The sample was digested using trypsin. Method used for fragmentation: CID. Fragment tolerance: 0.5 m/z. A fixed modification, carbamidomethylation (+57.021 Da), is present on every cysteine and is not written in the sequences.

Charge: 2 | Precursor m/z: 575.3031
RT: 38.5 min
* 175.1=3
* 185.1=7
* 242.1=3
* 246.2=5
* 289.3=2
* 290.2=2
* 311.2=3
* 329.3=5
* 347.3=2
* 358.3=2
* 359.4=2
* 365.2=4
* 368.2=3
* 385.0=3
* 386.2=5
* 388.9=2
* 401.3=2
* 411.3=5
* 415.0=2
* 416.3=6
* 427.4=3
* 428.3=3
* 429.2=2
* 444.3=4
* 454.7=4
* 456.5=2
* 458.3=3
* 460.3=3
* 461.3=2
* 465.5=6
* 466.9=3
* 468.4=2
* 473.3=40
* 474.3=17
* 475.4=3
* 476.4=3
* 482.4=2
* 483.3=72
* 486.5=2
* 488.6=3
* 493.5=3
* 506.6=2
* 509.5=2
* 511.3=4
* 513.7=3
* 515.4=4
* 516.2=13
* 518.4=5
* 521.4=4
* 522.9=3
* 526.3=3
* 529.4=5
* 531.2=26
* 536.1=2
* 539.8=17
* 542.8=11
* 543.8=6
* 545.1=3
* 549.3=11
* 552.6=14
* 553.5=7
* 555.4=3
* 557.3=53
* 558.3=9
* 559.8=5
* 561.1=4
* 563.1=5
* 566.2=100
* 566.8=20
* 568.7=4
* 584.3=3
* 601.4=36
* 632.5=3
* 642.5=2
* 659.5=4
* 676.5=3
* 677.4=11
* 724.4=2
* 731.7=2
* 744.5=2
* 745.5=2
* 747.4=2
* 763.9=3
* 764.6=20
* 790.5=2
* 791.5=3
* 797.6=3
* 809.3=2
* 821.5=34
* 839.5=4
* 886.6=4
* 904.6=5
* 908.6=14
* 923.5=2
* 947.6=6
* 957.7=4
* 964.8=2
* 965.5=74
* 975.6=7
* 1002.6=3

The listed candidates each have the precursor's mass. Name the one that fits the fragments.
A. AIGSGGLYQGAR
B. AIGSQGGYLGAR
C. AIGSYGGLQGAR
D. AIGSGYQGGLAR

Select D (AIGSGYQGGLAR).

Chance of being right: 99%
Ion assignments:
* 175.1 = y1 +R
* 246.2 = y2 +A
* 359.4 = y3 +L
* 416.3 = y4 +G
* 473.3 = y5 +G
* 601.4 = y6 +Q
* 764.6 = y7 +Y
* 821.5 = y8 +G
* 908.6 = y9 +S
* 965.5 = y10 +G
* 483.3 = y10 2+
* 539.8 = y11 2+ +I
* 242.1 = b3 +AIG
* 329.3 = b4 +S
* 386.2 = b5 +G
* 549.3 = b6 +Y
* 677.4 = b7 +Q
* 791.5 = b9 +GG
* 904.6 = b10 +L
* 975.6 = b11 +A
* 747.4 = y7-NH3
* 311.2 = b4-H2O
* 368.2 = b5-H2O
* 531.2 = b6-H2O
* 358.3 = a5
* 566.2 = prec-H2O 2+
* 474.3 = y5 isotope